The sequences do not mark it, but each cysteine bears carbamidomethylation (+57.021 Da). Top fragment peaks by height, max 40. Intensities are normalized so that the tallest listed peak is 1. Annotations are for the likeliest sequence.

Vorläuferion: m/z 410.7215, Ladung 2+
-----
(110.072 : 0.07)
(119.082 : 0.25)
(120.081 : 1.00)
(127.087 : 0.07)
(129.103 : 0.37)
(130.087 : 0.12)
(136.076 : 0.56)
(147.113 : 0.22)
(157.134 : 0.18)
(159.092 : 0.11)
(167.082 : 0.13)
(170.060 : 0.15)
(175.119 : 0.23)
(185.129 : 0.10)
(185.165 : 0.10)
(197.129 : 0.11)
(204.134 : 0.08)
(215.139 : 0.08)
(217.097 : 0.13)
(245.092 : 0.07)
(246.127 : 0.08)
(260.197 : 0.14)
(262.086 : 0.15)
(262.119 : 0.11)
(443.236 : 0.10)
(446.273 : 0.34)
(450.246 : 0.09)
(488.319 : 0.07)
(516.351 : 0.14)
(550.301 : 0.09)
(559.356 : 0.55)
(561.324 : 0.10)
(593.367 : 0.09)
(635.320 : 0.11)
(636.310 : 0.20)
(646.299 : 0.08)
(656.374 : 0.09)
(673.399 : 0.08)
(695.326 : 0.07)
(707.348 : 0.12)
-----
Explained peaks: y5 (559.356), y1-H2O (129.103), y4 (446.273), y1 (147.113), b2 (262.086), y1-NH3 (130.087), y2 (204.134)
Top candidate: TCLKNGK (very likely, 90%)
PTMs: only the fixed ones
Intensity explained: 26%
Bonds covered: 4 of 6
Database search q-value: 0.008
Protein: Gamma-aminobutyric acid type B receptor subunit 2 (LOC116291528, A0A6P8HFJ9)
Location: 958-964
Neutral mass: 819.428 Da
Residues the ladder does not order: T1-C2, K4-N5

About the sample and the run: The sample derives from Actinia fragacea. Sample details: extract: SDT buffer protein extract, trypsin digest. The protein sample was treated with trypsin for digestion. The fragmentation method was HCD, and the measurements were made on Q Exactive HF.